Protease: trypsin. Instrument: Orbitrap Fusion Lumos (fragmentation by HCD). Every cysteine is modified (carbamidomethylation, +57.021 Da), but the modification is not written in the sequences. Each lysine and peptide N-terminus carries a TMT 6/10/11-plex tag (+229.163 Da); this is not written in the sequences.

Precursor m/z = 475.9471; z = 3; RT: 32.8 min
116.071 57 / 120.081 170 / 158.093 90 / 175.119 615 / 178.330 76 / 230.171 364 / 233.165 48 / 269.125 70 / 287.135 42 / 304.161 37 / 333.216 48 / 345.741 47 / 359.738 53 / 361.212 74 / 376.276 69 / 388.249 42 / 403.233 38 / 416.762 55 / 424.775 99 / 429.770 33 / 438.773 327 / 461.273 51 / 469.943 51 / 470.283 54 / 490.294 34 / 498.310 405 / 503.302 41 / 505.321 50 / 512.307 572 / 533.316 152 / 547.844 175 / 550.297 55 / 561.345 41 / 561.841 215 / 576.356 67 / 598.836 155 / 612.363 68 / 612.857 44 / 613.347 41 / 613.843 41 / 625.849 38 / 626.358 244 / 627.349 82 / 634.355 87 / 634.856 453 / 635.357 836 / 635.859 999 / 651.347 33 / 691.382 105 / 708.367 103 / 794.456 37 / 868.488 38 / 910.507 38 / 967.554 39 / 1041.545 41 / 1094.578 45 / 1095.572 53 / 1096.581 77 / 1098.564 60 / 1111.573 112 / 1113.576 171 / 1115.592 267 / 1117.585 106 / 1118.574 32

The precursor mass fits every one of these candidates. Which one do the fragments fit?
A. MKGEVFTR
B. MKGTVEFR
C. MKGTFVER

C, peptide MKGTFVER.

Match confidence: very high, 99%
Fragment matches:
175.119 y1
304.161 y2
403.233 y3
550.297 y4
651.347 y5
708.367 y6
533.316 y7++
361.212 b1
359.738 b2++
388.249 b3++
438.773 b4++
512.307 b5++
561.841 b6++
626.358 b7++
158.093 y1-NH3
287.135 y2-NH3
429.770 b4-H2O++
503.302 b5-H2O++
333.216 a1
469.943 parent-H2O+++
120.081 Imm-F
230.171 cleaved tag